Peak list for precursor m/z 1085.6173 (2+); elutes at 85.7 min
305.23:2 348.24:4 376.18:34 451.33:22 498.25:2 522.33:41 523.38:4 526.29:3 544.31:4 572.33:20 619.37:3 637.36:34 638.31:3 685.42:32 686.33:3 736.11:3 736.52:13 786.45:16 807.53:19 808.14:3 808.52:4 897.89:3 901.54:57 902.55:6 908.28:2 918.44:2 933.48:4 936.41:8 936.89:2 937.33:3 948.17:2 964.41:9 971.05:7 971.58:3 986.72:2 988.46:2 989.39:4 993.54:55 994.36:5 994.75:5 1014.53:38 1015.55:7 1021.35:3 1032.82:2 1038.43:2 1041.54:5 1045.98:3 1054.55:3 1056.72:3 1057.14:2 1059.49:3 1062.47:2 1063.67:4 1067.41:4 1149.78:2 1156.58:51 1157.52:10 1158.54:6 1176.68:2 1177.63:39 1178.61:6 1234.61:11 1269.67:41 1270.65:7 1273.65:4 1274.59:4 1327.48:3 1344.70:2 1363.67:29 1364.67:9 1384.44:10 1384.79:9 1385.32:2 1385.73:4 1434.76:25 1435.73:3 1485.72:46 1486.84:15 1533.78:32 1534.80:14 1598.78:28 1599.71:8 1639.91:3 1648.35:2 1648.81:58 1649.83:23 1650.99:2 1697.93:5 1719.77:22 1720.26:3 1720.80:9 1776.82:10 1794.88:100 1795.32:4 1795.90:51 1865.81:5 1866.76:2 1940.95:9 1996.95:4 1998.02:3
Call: [TMTpro]-APVITDIYGEAVDAK[TMTpro]
Confidence: high
Elemental formula: C86[13C]14H162N18[15N]4O30
Calculated monoisotopic mass: 2169.2178 Da
Mass error: +1.0 ppm
Explained intensity: 80%
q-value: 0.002
Source protein: Uncharacterized protein (KY5_6405c, A0A291QIZ3)
Protein positions: 163-177
Neutral mass: 2169.220 Da
Identified fragments:
y14 1794.88
b13 1648.81
b6 901.54
y7 993.54
y8 1156.58
y11 1485.72
y9 1269.67
y2 522.33
b8 1177.63
b7 1014.53
y3 637.36
b1 376.18
b4 685.42
b12 1533.78
b10 1363.67
y12 1598.78
b11 1434.76
b13 13C 1649.83
b14 1719.77
y1 451.33
b3 572.33
y5 807.53
b5 786.45
y11 13C 1486.84
b12 13C 1534.80
y4 736.52
b9 1234.61
y8 13C 1157.52
y10 1384.79
b10 13C 1364.67
y12 13C 1599.71
y6 936.41
y9 13C 1270.65
b7 13C 1015.55
b8 13C 1178.61
b6 13C 902.55
y13 1697.93
y7 13C 994.36
a1 348.24
a3 544.31
y2 13C 523.38
y3-H2O 619.37
y3 13C 638.31
b11 13C 1435.73
b4 13C 686.33
y6-H2O 918.44

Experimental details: Source species: Streptomyces formicae. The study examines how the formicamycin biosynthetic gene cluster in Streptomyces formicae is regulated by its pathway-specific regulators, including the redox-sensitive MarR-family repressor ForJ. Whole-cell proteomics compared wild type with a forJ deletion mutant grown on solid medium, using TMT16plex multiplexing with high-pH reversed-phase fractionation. Sample conditions: material: whole-cell biomass; medium: SFM agar; time: 5 days growth. Proteins were cut into peptides with trypsin. The measurements used Orbitrap Eclipse as the mass spectrometer and CID for fragmentation. Fragment masses are of low resolution, good to about 0.5 m/z.